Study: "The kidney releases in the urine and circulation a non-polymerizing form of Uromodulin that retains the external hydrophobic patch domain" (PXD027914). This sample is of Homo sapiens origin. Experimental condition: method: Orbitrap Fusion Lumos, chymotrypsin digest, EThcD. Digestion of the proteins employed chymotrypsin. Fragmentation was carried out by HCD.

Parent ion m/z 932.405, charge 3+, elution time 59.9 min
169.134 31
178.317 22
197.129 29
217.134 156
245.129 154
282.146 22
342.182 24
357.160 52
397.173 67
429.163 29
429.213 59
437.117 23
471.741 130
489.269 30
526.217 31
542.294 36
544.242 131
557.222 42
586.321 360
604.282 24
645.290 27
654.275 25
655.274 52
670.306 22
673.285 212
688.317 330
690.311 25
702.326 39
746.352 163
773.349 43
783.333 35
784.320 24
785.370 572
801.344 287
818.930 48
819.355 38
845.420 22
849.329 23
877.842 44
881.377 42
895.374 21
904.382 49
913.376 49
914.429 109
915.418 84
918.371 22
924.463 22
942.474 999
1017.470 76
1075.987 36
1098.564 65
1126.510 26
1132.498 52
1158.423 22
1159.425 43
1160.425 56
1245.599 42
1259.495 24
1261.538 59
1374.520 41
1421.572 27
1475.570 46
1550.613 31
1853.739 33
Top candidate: AGDGKLC[+57.0215]SDIDEC[+57.0215]EM[+15.9949]GVPVC[+57.0215]PPASSK (confidence 0.99)
Modified residues: carbamidomethylation on C7, carbamidomethylation on C13, oxidation on M15 and carbamidomethylation on C20
Elemental formula: C112H183N31O44S4
Monoisotopic mass: 2794.1918 Da
Matched intensity: 45%
Organism: Homo sapiens
Measured neutral mass: 2794.193 Da
Termini: one end was not made by the enzyme
Ions assigned:
942.474 → y9
586.321 → y6
746.352 → y7
471.741 → y9²⁺
1017.470 → b10
1098.564 → y11
1261.538 → b12
429.213 → b5
1132.498 → b11
357.160 → int. PVC[+57.0215]
904.382 → b9
877.842 → b16²⁺
1245.599 → y12
702.326 → b7
542.294 → b6
1853.739 → b17
169.134 → int. VP-CO
1550.613 → b14
489.269 → y5
197.129 → int. VP
1421.572 → b13
849.329 → b15²⁺
437.117 → int. C[+57.0215]EM[+15.9949]
924.463 → y9-H2O
918.371 → b17-H2O²⁺
845.420 → y8